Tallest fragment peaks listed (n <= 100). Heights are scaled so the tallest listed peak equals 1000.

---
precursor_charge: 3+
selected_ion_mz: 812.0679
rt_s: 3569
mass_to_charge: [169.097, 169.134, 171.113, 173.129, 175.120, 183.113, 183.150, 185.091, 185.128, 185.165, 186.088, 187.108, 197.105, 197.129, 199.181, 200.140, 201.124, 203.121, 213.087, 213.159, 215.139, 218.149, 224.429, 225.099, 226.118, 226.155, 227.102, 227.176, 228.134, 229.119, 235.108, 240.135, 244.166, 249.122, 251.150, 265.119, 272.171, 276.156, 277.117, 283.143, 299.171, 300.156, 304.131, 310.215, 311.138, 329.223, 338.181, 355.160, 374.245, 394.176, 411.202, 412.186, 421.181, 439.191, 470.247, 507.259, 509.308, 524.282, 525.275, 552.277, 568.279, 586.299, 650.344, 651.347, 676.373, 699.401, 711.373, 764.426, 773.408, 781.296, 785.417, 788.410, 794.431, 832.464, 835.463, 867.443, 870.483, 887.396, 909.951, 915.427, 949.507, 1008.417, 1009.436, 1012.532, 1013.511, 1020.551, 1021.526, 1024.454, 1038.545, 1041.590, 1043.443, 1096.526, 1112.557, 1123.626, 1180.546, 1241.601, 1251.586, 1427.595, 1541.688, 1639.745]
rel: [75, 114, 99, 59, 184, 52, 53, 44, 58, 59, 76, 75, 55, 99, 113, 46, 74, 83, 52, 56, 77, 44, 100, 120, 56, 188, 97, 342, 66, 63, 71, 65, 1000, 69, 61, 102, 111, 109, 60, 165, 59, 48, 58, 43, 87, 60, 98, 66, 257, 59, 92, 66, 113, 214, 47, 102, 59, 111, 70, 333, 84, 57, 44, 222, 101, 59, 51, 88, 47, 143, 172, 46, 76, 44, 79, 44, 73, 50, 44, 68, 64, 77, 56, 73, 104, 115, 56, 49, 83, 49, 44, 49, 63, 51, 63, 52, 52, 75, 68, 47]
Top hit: DVSHLVIANAYAGVHSFYMDPK [99%]
Mods: none
Error: +1.3 ppm
Matched intensity: 33%
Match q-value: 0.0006
Peak assignments: y2 = 244.17, b5 = 552.28, b6 = 651.35, b4 = 439.19, y2-18 = 226.16, b10 = 1020.55, b4-18 = 421.18, a5 = 524.28, internal SHL = 338.18, a4 = 411.20, b7 = 764.43, b8 = 835.46, a2 = 187.11, internal AGV = 228.13, b9 = 949.51, y10 = 1180.55, internal IAN = 299.17, y11 = 1251.59, y7 = 887.40, y8 = 1024.45

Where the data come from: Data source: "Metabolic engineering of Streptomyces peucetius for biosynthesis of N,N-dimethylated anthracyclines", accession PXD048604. The sample derives from Streptomyces peucetius subsp. caesius. Cleaved with trypsin. Acquisition: HCD on Q Exactive HF.